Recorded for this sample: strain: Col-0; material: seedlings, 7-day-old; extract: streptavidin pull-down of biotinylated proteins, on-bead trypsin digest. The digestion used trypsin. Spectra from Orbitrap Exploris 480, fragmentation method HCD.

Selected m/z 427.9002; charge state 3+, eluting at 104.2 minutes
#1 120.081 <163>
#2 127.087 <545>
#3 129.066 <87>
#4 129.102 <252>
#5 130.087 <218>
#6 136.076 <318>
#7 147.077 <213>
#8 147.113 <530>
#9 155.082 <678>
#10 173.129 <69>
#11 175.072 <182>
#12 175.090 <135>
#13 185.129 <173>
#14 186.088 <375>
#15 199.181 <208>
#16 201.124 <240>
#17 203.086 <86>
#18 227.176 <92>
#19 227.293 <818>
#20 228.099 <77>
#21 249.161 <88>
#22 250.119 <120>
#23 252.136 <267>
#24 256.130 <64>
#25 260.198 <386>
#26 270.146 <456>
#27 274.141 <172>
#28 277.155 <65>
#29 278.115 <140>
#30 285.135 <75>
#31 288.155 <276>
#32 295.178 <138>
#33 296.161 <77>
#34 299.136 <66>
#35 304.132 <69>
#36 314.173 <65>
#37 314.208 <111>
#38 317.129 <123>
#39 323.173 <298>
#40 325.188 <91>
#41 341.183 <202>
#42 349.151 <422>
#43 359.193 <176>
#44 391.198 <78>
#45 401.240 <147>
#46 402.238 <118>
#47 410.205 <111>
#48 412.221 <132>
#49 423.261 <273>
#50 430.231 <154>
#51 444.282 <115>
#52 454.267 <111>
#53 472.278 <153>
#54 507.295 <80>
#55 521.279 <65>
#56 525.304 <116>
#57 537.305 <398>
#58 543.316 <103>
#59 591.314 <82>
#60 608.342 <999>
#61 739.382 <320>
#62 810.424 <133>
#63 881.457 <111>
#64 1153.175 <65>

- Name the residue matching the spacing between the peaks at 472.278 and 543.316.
  gap=71.038; residue=alanine (A); residue mass=71.037

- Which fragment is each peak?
  - 147.113: y1
- 260.198: y2
- 423.261: y3
- 537.305: y4
- 608.342: y5
- 739.382: y6
- 810.424: y7
- 881.457: y8
- 175.072: b2
- 288.155: b3
- 401.240: b4
- 472.278: b5
- 543.316: b6
- 129.102: y1-H2O
- 130.087: y1-NH3
- 591.314: y5-NH3
- 296.161: y5-NH3^2
- 270.146: b3-H2O
- 454.267: b5-H2O
- 525.304: b6-H2O
- 147.077: a2
- 444.282: a5
- 173.129: int SL-CO
- 175.090: int AM-CO
- 185.129: int IA
- 186.088: int AN
- 199.181: int LI-CO
- 201.124: int SL
- 203.086: int AM
- 227.176: int LI
- 249.161: int YL-CO
- 250.119: int NY-CO
- 277.155: int YL
- 278.115: int NY
- 314.208: int SLI
- 317.129: int MAN
- 349.151: int ANY
- 391.198: int NYL
- 136.076: immonium Y

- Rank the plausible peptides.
  SSLIAAMANYLK - very high, 99%